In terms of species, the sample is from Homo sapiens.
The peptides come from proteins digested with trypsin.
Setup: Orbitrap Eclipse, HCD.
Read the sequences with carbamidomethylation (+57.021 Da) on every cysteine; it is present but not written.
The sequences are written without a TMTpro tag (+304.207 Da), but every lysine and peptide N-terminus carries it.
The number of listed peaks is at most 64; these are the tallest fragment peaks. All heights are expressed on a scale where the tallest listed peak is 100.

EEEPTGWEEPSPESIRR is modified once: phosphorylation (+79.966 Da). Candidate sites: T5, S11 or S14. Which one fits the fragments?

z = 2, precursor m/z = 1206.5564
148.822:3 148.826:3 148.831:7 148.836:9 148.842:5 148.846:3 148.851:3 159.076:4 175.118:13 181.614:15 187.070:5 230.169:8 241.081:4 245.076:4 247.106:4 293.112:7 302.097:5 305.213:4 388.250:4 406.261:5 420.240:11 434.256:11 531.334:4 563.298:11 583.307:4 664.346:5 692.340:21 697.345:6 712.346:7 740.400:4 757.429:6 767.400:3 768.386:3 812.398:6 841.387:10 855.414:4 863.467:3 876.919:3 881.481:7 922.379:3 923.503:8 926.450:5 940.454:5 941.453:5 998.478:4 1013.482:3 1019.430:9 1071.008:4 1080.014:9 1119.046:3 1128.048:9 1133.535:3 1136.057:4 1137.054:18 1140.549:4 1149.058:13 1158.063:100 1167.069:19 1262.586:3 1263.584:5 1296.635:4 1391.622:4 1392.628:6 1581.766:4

Site = S11; peptide = EEEPTGWEEPS[Phospho]PESIRR. Checked against y4 at 531.334 and y6 at 757.429: S11 fits, no fit for S14. Agreement with b7 at 1133.535, b8 at 1262.586 and b9 at 1391.622 is found for S11 but not for T5.

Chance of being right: 99%
Peaks accounted for: y1 (175.118) | tag ion (305.213) | a1 (406.261) | b1 (434.256) | y4 (531.334) | b2 (563.298) | a3 (664.346) | b3 (692.340) | y6-NH3 (740.400) | y6 (757.429) | y8-H3PO4 (923.503) | b7 (1133.535) | b8 (1262.586) | b9 (1391.622) | b9 M+1 (1392.628)